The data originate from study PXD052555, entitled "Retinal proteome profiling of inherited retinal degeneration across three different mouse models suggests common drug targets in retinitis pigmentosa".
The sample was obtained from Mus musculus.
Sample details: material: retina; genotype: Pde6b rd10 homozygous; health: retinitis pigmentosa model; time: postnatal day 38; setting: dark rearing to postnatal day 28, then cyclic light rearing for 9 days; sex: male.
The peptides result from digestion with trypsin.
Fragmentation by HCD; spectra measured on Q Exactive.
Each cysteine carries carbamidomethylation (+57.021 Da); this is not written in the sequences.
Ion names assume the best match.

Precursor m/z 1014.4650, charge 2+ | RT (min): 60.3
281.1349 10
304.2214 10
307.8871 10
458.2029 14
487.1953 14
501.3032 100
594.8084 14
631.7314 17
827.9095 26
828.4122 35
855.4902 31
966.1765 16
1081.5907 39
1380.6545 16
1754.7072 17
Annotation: 501.3032 (y5) | 855.4902 (y9) | 1081.5907 (y11 +PE) | 827.9095 (y16^2+) | 487.1953 (int(PTCQ)) | 828.4122 (y16^2+ 13C)
Putative peptide: DEEPTCQSPEPSAVPGSLK
Probability: 60%
Close rivals: n/a
Measured neutral mass: 2026.915 Da